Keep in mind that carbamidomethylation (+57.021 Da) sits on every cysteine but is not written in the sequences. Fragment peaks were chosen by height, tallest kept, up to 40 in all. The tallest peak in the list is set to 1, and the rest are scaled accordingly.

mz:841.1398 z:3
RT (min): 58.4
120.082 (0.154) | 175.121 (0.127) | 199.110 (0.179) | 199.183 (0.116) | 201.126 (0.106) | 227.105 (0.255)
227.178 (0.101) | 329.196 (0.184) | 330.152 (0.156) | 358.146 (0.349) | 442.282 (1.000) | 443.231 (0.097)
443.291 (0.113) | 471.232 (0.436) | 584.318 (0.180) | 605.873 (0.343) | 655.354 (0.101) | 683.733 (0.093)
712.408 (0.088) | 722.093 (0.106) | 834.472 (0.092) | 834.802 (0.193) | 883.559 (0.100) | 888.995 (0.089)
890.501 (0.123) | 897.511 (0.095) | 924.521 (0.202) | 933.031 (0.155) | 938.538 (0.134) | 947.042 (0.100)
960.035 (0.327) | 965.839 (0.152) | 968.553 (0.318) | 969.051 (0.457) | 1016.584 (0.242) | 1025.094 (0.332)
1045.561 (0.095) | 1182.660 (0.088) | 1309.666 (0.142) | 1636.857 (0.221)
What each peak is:
| m/z | ion |
|---|---|
| 175.12 | y1 |
| 199.18 | internal II-CO |
| 201.13 | a2 |
| 227.18 | internal II |
| 329.20 | y3 |
| 442.28 | y8++ |
| 605.87 | y11++ |
| 883.56 | y8 |
| 889.00 | y16-NH3++ |
| 897.51 | y16++ |
| 924.52 | y17-NH3++ |
| 933.03 | y17++ |
| 960.04 | y18-NH3++ |
| 968.55 | y18++ |
| 969.05 | y18++ iso1 |
| 1016.58 | y19-NH3++ |
| 1025.09 | y19++ |
Proposed sequence: [Acetyl]-SVMIIAATNRPDVLDTALLRPGR
Posterior probability: 90%
Also possible: none found
Mods: acetylation on the N-terminus; Formula: C109H189N33O33S; Precursor error: +5.1 ppm; Matched intensity: 54%; Cleavages seen: 8 of 22; Source protein: ATPase family gene 2 protein homolog B (AFG2B, Q9BVQ7); Residues the ladder does not order: S1-I4, T8-D12, V13-D15, T16-R20, P21-G22

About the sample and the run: This one is from Homo sapiens. Proteins were cut into peptides with trypsin. Acquired with HCD fragmentation.